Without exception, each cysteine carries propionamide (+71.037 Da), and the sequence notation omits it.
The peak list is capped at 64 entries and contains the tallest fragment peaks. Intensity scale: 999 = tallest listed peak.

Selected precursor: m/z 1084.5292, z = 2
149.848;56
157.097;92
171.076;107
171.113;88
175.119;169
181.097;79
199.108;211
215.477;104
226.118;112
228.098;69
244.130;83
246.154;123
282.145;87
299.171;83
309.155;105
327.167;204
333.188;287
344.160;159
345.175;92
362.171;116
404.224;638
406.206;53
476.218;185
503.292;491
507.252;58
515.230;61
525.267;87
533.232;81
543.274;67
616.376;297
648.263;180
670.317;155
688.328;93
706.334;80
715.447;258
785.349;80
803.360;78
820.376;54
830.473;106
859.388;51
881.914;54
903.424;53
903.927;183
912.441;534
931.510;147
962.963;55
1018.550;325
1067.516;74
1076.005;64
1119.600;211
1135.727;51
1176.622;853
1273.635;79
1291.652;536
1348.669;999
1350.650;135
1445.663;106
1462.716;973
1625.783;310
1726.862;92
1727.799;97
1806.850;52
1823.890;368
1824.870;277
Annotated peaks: 175.119 [y1+ +R], 246.154 [y2+ +A], 333.188 [y3+ +S], 404.224 [y4+ +A], 503.292 [y5+ +V], 616.376 [y6+ +I], 715.447 [y7+ +V], 830.473 [y8+ +D], 931.510 [y9+ +T], 1018.550 [y10+ +S], 1119.600 [y11+ +T], 1176.622 [y12+ +G], 1291.652 [y13+ +N(deam)], 1348.669 [y14+ +G], 1462.716 [y15+ +N], 1625.783 [y16+ +Y], 1823.890 [y18+ +PT], 912.441 [y18++], 962.963 [y19++ +T], 157.097 [b2+ +VG], 244.130 [b3+ +S], 345.175 [b4+ +T], 543.274 [b6+ +PT], 706.334 [b7+ +Y], 820.376 [b8+ +N], 1273.635 [y13-H2O+], 1806.850 [y18-NH3+], 903.927 [y18-NH3++], 226.118 [b3-H2O+], 327.167 [b4-H2O+], 525.267 [b6-H2O+], 688.328 [b7-H2O+], 803.360 [b8-NH3+], 859.388 [b9-H2O+], 1076.005 [parent-NH3++], 171.113 [int. VA], 181.097 [int. TP-H2O], 199.108 [int. TP], 344.160 [int. PTY-H2O], 362.171 [int. PTY], 533.232 [int. PTYNG], 648.263 [int. PTYNGN(deam)]
Interpretation: VGSTPTYNGN(deam)GTSTDVIVASAR (prob. 0.99)
Modifications: deamidation on N10
Chemical formula: C90H146N26O36
Monoisotopic mass: 2167.0393 Da
Explained intensity: 82%
Cleavages seen: 19 of 21
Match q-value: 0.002
Precursor neutral mass: 2167.044 Da
Residues the ladder does not order: V1-G2, P5-T6

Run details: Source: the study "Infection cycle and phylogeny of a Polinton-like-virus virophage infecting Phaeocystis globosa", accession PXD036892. The sample: method: Q Exactive HF. The proteins had been digested by trypsin. Fragmented using HCD.